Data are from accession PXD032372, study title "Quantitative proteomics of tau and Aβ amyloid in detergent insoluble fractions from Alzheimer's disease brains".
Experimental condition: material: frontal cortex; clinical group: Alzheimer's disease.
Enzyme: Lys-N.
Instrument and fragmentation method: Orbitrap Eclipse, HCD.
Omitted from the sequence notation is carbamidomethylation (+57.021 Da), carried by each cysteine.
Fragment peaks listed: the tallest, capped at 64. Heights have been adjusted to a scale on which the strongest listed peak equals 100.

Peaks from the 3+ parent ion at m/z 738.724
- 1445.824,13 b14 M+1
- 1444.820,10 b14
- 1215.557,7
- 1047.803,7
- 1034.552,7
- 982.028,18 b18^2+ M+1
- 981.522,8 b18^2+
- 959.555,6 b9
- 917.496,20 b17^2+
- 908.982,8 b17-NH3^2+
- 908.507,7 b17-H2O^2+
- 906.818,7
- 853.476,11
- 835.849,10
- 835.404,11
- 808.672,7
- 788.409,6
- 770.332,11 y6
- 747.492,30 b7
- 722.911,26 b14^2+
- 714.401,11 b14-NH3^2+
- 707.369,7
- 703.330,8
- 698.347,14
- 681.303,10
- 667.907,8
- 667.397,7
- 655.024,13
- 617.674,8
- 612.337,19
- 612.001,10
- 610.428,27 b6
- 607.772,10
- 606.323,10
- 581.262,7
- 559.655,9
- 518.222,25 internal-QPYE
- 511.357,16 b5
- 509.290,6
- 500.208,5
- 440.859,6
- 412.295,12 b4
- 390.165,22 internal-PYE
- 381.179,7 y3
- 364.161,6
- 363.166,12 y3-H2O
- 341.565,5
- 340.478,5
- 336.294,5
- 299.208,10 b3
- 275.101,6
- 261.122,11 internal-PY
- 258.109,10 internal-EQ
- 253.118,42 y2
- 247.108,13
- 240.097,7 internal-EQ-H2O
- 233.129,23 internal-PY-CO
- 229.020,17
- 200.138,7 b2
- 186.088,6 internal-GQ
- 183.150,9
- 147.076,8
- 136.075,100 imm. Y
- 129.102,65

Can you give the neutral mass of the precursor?
Result 2213.150 Da; calc: (m/z − 1.00728) × 3.

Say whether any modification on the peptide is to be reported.
No modifications to list.

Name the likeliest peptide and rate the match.
KAVLVVHPDKATGQPYEQYA
Confidence in the match: 99%

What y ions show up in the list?
y2, y3 and y6.

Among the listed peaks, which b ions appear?
b2, b3, b4, b5, b6, b7, b9, b14, b17 and b18.

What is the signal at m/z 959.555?
m/z 959.555 is labelled b9, which refers to the first 9 residues (KAVLVVHPD), charge 1+.